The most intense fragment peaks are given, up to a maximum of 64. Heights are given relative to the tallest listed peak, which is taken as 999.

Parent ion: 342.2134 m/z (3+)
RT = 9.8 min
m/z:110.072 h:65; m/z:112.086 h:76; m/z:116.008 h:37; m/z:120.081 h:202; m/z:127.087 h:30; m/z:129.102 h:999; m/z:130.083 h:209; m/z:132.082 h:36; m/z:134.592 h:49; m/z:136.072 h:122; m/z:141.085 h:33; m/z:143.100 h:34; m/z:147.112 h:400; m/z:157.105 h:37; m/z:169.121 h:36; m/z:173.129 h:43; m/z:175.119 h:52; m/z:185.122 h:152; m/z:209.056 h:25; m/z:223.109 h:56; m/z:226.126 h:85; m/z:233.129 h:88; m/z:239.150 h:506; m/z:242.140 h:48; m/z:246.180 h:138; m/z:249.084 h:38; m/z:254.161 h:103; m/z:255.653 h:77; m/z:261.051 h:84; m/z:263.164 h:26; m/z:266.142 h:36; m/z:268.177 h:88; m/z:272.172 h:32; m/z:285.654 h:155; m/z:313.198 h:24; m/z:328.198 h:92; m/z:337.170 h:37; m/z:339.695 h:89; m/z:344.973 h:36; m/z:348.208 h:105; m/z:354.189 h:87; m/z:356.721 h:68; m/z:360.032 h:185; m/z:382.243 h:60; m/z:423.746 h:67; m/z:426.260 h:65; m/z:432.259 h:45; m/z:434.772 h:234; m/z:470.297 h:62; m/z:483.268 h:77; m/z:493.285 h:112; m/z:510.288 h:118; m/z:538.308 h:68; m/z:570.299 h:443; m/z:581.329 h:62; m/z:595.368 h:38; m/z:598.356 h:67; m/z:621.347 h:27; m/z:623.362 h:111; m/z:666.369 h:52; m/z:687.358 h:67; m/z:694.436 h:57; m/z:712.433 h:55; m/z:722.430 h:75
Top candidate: [Carbamidomethyl]-VRPQQLVK, probability 85%
Mods: carbamidomethylation on the N-terminus; Chemical formula: C45H81N15O12; Matched intensity: 36%; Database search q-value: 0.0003; Neutral mass: 1023.618 Da; Stretches of unproven order: P3-Q4
Peaks accounted for: 112.086 -> immonium R-NH3, 129.102 -> a1, 147.112 -> y1, 157.105 -> b2 2+, 246.180 -> y2, 313.198 -> b2, 348.208 -> y6-NH3 2+, 356.721 -> y6 2+, 426.260 -> y7-NH3 2+, 434.772 -> y7 2+, 470.297 -> y4-NH3, 538.308 -> b4, 598.356 -> y5-NH3, 666.369 -> b5, 712.433 -> y6

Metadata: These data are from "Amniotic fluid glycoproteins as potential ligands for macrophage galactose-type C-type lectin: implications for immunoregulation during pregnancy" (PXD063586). This one is from Homo sapiens. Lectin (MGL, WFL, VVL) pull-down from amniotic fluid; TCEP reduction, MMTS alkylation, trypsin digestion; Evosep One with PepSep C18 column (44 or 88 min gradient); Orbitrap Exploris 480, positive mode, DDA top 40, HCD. Sample details: material: amniotic fluid. The enzyme used for digestion was trypsin. Measurements were performed with Orbitrap Exploris 480 as the instrument.